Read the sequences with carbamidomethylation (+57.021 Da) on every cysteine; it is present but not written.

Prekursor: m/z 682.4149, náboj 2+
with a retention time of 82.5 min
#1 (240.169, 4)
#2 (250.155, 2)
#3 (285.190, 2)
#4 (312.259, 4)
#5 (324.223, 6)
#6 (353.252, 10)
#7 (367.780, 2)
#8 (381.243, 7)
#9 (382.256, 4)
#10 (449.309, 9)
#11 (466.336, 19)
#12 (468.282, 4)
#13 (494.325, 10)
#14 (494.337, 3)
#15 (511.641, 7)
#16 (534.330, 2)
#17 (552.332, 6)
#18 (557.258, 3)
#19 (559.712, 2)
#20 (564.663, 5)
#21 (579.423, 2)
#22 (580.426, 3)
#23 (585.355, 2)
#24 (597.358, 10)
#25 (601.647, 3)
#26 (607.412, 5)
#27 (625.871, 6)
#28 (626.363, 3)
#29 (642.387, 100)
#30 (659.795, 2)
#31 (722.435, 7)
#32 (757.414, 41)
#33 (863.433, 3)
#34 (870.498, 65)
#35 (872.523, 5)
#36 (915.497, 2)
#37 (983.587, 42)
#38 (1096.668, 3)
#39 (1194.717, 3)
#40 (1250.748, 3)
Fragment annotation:
642.387,y6
757.414,y7 +D
870.498,y8 +L
983.587,y9 +L
1096.668,y10 +L
597.358,y11(2+) +P
1250.748,y12 +G
625.871,y12(2+)
381.243,b4
494.337,b5 +L
607.412,b6 +L
722.435,b7 +D
250.155,b3-H2O
240.169,a3
353.252,a4
466.336,a5
324.223,int(PLL)
552.332,int(PLLLD)
Peptide: LGPLLLDPSLAVR
Match probability: 99%
Alternatives: none
Mods: none
Formula: C63H110N16O17
Calculated monoisotopic mass: 1362.8235 Da
Mass error: -6.0 ppm
Backbone bonds with an ion: 7 of 12
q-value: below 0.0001
From protein: HEAT repeat containing 3 (HEATR3, A0AAA9S0G4)
Protein positions: 83-95
Protein's organism: Bos taurus
Neutral mass: 1362.815 Da
Order not fixed by the main ion series: P8-R13

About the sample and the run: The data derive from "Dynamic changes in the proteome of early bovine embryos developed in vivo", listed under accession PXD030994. The sample was prepared from Bos taurus. Experimental condition: strain: Holstein (donor dams); material: pooled embryos; setting: developed in vivo; time: blastocyst. Proteolysis was carried out with trypsin. Instrument used: timsTOF Pro.